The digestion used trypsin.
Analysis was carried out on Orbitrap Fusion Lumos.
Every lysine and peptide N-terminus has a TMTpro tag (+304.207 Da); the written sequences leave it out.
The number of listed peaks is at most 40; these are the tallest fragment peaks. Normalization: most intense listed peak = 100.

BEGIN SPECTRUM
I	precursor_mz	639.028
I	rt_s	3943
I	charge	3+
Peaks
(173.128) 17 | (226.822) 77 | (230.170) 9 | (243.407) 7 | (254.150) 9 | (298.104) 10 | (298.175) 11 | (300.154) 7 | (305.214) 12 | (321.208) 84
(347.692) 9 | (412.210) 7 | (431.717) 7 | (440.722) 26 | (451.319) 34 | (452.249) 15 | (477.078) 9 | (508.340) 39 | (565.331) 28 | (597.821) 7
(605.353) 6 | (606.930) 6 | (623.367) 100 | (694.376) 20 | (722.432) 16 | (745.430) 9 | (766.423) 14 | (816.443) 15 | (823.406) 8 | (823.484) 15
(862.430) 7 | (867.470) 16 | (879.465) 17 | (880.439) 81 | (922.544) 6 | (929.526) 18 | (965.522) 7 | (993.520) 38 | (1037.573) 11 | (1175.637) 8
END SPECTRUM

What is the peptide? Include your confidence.
M[+15.9949]IEEGLVTVN[+0.9840]GK
Confidence: secure, 99%

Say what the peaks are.
300.154: int. EGL
305.214: cleaved tag
451.319: y1
452.249: b1
508.340: y2
565.331: b2
605.353: y3-H2O
623.367: y3
694.376: b3
722.432: y4
816.443: b5-CH4SO
823.484: y5
862.430: b5-H2O
880.439: b5
922.544: y6
929.526: b6-CH4SO
965.522: a6
993.520: b6
1175.637: b8-H2O

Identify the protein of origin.
Putative pseudouridylate synthase (Bd3264, Q6MIA3), residues 1 to 12.

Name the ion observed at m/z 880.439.
The ion at m/z 880.439 is b5, corresponding to the first 5 residues (MIEEG), charge 1+.

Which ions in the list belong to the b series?
b1, b2, b3, b5 and b6.